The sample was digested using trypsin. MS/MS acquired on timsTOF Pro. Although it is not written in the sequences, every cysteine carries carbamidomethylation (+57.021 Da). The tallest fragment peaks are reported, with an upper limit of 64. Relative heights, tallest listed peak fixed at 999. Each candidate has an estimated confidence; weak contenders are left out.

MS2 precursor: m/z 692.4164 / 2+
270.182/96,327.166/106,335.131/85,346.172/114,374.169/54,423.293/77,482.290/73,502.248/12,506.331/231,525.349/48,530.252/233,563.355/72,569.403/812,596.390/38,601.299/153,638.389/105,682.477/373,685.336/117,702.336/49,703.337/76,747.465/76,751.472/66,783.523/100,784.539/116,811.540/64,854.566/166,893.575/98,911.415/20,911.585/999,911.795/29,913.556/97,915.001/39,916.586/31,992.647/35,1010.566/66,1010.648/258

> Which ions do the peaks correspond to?
911.585 -> y9, 569.403 -> y5, 682.477 -> y6, 1010.648 -> y10, 530.252 -> b5, 854.566 -> y8, 601.299 -> b6, 346.172 -> a3, 783.523 -> y7, 893.575 -> y9-H2O, 423.293 -> internal LPVL, 374.169 -> b3, 702.336 -> b7, 992.647 -> y10-H2O

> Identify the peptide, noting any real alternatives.
(-17.03)-QYVVGATLPVLLK - 99%

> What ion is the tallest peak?
m/z 911.585 is due to y9, that is, the last 9 residues (GATLPVLLK), charge 1+.

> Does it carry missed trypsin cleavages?
No.

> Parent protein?
Bacteriophage adsorption protein A (nfrA, P31600), residues 316 to 328.

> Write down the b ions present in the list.
b3, b5, b6 and b7.